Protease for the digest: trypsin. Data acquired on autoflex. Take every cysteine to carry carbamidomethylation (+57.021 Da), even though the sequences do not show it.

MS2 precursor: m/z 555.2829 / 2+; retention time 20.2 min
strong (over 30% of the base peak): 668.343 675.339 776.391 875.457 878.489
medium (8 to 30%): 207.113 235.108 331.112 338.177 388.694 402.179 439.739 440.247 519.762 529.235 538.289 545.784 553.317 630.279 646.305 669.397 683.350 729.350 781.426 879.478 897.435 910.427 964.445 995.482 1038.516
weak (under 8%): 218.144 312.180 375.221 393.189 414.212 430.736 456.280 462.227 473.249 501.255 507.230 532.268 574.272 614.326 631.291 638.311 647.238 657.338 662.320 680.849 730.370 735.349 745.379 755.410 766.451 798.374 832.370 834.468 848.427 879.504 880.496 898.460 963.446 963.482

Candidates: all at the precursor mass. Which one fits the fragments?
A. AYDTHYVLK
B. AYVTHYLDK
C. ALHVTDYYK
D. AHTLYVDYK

The answer is B. Ion matches (b and y): 5 for A, 13 for B, 3 for C and 3 for D.

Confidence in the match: confident
Annotated peaks:
a2	207.113
b2	235.108
y5(2+)	338.177
y3	375.221
y6(2+)	388.694
int(HYL)	414.212
y8(2+)	519.762
int(HYLD)	529.235
y4	538.289
y5-H2O	657.338
y5	675.339
b6	735.349
y6	776.391
b7	848.427
y7	875.457
b8	963.446
y8	1038.516